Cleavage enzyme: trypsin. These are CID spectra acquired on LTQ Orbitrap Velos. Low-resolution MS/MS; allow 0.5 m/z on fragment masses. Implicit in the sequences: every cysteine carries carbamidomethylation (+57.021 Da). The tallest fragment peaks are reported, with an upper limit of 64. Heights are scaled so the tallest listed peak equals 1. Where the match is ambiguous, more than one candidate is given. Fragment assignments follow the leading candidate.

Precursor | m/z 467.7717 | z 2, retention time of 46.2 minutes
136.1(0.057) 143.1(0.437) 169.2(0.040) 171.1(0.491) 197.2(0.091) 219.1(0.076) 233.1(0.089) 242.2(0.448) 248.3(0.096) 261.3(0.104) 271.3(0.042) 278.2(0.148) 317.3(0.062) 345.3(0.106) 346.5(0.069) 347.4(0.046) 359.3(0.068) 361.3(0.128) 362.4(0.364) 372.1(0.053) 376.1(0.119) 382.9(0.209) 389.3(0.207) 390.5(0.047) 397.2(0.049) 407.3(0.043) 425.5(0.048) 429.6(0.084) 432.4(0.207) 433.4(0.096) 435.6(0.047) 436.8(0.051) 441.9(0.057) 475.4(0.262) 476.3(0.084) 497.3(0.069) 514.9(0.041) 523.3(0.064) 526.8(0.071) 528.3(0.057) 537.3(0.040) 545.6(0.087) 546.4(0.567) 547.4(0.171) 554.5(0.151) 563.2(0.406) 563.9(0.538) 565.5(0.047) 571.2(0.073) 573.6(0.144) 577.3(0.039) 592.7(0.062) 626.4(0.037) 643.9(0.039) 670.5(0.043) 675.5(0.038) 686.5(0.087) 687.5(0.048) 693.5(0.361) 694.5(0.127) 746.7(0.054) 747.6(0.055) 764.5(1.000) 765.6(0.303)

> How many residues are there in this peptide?
9 amino acid residues.

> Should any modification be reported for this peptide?
No modification to report.

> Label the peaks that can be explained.
248.3 [y2 +TK], 362.4 [y3 +N], 475.4 [y4 +L], 546.4 [y5 +A], 693.5 [y6 +F], 764.5 [y7 +A], 382.9 [y7^2], 171.1 [b2 +GI], 242.2 [b3 +A], 389.3 [b4 +F], 573.6 [b6 +AL], 345.3 [y3-NH3], 675.5 [y6-H2O], 670.5 [b7-NH3], 143.1 [a2], 361.3 [a4], 432.4 [a5], 390.5 [b4 13C], 476.3 [y4 13C], 547.4 [y5 13C], 694.5 [y6 13C], 765.6 [y7 13C]

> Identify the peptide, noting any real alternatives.
GIAFALNTK (99%)